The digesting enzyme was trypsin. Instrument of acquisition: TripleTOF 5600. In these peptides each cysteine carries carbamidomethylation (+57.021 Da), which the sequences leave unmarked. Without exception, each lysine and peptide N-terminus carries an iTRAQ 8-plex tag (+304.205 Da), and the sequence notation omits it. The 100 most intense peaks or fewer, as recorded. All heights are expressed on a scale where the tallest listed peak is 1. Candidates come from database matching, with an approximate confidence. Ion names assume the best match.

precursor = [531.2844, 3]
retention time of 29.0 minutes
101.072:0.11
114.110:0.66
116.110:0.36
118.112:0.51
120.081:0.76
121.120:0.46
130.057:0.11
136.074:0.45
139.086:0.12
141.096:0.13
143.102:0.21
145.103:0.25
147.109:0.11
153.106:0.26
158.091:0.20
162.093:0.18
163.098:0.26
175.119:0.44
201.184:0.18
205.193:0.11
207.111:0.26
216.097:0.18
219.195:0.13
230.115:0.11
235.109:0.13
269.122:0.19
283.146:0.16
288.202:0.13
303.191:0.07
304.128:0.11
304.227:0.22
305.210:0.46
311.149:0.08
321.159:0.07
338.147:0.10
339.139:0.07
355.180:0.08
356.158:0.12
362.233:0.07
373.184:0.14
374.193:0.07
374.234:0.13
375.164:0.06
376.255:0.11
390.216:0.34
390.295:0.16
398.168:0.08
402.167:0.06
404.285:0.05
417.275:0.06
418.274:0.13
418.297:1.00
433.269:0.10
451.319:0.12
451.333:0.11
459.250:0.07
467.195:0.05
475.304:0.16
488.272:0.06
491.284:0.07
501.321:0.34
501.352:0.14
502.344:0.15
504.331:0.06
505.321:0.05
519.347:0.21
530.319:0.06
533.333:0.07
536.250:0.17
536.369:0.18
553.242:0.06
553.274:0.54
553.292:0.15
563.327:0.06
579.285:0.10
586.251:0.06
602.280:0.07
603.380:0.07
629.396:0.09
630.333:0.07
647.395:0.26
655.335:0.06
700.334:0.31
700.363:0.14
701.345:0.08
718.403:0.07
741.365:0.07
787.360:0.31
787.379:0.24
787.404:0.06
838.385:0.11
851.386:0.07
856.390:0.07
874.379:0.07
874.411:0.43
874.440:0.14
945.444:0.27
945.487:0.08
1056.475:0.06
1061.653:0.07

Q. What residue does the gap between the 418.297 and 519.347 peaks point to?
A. They sit 101.050 apart, and that matches threonine (T) (residue mass 101.048).

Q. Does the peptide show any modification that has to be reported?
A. Nope.

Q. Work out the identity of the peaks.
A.
* 101.072 = immonium Q
* 114.110 = tag reporter
* 116.110 = tag reporter
* 118.112 = tag reporter
* 121.120 = tag reporter
* 136.074 = immonium Y
* 158.091 = y1-NH3
* 175.119 = y1
* 373.184 = y3-NH3
* 390.216 = y3
* 390.295 = a1
* 398.168 = internal SFY
* 418.297 = b1
* 519.347 = b2
* 536.250 = y4-NH3
* 553.274 = y4
* 629.396 = b3-H2O
* 647.395 = b3
* 700.334 = y5
* 787.379 = y6
* 856.390 = y7-H2O
* 874.411 = y7
* 945.444 = y8
* 1056.475 = y9-NH3

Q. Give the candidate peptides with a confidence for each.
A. LTQASSFYSQR
Certainty: 0.99

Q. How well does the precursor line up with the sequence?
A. The theoretical value, m/z 531.2842, yields a relative error of +0.3 ppm.